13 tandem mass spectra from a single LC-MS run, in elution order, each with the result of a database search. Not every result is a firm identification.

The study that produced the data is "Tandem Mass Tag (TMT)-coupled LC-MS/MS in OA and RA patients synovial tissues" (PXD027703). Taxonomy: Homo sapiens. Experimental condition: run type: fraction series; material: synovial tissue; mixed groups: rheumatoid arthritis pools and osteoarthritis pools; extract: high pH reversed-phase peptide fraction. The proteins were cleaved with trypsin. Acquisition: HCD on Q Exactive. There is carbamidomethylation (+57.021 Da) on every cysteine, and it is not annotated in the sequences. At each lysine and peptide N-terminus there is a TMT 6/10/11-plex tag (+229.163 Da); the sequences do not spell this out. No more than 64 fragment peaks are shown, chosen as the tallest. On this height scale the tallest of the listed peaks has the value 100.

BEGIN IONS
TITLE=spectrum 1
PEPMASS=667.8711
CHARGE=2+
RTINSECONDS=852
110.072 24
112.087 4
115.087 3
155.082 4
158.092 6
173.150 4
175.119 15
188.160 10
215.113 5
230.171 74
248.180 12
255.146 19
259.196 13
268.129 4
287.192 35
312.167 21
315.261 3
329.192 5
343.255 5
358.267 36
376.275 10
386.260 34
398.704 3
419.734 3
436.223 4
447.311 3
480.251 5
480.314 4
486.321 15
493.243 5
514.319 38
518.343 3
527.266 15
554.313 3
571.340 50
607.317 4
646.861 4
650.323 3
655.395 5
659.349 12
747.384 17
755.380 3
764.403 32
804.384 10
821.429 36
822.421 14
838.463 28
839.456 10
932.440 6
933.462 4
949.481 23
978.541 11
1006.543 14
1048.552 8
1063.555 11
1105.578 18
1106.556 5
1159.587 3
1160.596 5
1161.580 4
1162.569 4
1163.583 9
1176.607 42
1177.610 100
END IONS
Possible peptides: unidentified

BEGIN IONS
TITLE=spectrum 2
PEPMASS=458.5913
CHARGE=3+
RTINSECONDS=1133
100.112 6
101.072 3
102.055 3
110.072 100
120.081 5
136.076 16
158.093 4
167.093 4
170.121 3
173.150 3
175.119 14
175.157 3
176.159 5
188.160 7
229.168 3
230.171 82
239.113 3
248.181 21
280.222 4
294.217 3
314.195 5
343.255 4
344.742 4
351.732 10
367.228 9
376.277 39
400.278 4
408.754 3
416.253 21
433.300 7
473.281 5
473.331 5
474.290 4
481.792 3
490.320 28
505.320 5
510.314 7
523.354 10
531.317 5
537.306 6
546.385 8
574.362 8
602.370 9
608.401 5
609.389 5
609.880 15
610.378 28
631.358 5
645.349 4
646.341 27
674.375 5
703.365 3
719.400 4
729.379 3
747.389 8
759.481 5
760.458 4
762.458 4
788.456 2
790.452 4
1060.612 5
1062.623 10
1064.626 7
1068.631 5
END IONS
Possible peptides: no peptide assigned

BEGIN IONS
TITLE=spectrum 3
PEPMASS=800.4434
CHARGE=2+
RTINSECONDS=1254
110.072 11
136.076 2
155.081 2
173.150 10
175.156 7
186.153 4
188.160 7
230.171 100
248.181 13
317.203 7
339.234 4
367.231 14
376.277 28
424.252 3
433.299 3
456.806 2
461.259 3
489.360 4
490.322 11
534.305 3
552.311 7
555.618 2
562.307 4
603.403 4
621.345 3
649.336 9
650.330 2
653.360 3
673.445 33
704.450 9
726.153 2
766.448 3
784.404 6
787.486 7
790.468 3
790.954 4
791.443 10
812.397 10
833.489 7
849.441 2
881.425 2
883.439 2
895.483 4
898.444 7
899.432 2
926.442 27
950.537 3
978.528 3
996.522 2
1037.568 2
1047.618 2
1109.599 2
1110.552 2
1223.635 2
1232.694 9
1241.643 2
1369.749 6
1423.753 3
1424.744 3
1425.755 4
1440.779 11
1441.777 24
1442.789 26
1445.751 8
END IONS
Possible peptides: unidentified

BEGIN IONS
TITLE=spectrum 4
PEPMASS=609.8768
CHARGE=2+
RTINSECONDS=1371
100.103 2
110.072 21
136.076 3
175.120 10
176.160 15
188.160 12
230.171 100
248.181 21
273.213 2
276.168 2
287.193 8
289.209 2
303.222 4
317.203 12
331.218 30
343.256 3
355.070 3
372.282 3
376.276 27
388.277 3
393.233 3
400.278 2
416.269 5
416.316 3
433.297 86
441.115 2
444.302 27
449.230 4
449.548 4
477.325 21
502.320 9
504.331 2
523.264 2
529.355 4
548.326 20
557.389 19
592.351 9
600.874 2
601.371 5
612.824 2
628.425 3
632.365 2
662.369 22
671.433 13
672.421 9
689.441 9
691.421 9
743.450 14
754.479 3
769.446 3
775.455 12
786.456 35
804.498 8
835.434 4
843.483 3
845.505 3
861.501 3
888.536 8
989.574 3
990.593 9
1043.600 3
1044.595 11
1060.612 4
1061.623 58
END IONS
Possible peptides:
* GLSLADGK: tentative
Fragment annotation: 230.171 [whole tag] | 433.297 [y2] | 786.456 [b6] | 376.276 [y1] | 548.326 [y3] | 671.433 [b5] | 287.193 [b1] | 416.269 [y2-NH3] | 601.371 [precursor-NH3^2] | 843.483 [b7] | 372.282 [a2] | 600.874 [precursor-H2O^2] | 400.278 [b2]

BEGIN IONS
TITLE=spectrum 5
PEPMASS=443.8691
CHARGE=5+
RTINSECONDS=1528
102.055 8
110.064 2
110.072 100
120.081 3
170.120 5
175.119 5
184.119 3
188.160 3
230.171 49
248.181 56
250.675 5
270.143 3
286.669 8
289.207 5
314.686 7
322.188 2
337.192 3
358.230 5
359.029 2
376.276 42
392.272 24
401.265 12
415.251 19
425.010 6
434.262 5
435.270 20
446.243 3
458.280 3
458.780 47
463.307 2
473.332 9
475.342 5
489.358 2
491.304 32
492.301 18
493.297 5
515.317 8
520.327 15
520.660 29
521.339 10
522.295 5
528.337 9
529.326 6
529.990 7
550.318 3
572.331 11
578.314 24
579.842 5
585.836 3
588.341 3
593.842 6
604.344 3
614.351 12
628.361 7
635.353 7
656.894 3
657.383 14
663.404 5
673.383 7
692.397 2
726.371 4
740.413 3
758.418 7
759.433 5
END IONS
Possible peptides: unidentified

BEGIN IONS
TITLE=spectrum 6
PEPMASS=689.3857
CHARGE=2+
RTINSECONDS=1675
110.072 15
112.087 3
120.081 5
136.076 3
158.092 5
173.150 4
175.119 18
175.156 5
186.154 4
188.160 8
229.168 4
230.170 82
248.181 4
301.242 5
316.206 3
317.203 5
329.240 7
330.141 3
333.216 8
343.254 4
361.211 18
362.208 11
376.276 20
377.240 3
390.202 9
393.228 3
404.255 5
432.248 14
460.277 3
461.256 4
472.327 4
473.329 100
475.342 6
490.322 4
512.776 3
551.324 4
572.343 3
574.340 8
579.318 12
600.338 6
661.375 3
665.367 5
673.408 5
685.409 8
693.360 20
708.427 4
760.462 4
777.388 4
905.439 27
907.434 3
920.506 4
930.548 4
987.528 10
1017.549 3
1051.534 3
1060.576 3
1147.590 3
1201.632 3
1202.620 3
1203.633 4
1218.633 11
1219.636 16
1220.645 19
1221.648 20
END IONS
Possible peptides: no confident match

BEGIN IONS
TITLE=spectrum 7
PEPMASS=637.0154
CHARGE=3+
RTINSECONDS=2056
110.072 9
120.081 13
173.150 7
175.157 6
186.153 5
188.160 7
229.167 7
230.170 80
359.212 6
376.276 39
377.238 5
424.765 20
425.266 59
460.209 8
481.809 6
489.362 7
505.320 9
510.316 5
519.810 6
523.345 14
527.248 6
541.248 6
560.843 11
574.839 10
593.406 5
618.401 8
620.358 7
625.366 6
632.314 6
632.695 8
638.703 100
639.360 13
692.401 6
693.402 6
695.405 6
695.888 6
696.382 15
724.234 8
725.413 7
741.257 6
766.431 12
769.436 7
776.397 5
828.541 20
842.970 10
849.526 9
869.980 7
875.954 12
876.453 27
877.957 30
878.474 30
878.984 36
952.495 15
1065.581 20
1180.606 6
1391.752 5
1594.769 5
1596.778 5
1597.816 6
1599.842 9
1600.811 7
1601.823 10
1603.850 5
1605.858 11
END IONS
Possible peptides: no peptide assigned

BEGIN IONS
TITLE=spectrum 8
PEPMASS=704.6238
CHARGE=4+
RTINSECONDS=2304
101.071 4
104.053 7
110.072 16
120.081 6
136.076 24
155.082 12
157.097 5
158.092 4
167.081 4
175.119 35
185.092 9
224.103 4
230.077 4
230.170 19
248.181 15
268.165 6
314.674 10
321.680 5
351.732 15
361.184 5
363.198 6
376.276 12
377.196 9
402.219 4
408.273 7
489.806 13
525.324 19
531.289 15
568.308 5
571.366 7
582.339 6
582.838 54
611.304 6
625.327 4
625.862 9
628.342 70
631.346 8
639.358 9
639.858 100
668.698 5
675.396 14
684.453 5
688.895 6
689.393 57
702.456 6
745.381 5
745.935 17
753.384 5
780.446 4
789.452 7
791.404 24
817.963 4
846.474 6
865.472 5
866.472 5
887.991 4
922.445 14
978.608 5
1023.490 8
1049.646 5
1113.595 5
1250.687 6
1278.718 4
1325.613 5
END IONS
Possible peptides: unidentified

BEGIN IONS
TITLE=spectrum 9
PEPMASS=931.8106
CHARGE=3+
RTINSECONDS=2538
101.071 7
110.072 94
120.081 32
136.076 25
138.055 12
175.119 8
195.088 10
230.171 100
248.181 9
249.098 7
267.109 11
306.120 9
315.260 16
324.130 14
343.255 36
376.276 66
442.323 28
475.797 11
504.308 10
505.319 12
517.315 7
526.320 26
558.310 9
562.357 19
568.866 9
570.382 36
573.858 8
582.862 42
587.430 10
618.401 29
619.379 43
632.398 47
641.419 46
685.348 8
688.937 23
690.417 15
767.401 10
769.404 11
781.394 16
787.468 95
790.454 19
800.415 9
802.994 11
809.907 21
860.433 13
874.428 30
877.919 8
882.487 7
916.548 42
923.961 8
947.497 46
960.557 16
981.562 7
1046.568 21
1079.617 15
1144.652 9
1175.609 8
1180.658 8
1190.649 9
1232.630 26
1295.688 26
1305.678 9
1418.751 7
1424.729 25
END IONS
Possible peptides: no peptide assigned

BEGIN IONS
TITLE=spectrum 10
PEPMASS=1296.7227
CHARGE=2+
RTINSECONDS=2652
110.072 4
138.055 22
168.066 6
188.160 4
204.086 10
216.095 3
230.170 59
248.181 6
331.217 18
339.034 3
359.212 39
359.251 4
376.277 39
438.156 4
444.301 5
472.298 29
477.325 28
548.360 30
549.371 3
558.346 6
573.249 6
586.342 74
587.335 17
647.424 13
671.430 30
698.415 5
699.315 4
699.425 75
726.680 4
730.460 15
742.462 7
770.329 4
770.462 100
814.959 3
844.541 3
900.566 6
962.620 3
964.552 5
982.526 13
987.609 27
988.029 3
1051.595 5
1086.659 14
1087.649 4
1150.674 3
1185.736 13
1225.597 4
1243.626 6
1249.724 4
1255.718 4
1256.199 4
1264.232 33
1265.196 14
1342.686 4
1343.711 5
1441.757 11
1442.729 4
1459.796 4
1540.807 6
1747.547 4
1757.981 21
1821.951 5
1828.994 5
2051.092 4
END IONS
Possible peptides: no reliable match

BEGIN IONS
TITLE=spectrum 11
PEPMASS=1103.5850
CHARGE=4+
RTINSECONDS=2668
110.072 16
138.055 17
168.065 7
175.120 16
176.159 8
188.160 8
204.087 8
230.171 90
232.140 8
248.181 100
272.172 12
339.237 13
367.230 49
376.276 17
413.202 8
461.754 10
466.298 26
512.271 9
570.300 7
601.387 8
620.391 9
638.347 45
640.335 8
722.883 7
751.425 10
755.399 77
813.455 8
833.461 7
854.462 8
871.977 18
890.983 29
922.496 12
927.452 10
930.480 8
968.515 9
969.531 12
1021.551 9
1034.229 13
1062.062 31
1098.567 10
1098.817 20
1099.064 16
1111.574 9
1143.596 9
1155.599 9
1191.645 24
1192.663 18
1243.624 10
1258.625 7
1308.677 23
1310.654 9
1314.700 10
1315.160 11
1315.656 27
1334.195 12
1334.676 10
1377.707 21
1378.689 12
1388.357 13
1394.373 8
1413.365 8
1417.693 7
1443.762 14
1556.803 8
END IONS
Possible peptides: unknown

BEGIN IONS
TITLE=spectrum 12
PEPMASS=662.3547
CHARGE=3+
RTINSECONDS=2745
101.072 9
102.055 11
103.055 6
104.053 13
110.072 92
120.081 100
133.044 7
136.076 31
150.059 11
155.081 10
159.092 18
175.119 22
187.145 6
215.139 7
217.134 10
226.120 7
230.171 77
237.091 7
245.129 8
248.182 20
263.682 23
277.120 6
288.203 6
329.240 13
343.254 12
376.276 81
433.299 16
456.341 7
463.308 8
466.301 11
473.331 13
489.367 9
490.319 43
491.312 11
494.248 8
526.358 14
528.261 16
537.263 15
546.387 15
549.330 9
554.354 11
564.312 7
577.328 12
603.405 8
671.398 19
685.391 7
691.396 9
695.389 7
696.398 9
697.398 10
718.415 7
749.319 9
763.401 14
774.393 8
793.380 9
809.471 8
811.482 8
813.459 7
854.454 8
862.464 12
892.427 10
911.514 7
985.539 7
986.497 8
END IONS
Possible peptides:
* VTM[Oxidation]WVFEEDIGGK: confident
Fragment annotation: 120.081 [F immonium] | 376.276 [y1] | 230.171 [whole tag] | 490.319 [y3] | 159.092 [W immonium] | 433.299 [y2] | 763.401 [b4] | 329.240 [b1] | 104.053 [M immonium] | 577.328 [b3] | 862.464 [b5] | 102.055 [E immonium] | 549.330 [a3] | 603.405 [y4]

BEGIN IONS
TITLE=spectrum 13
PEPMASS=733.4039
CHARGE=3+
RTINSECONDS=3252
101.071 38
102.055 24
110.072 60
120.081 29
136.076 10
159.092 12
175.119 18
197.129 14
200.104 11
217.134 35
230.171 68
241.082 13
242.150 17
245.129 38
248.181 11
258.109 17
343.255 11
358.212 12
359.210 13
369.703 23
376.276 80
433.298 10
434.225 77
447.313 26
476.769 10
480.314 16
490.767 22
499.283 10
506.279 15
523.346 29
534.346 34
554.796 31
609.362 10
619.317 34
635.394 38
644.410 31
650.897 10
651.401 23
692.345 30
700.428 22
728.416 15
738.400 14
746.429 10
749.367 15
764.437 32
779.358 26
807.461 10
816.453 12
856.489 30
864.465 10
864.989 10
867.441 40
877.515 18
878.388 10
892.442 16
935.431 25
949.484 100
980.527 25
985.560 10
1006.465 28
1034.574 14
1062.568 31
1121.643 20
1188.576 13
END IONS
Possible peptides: not identified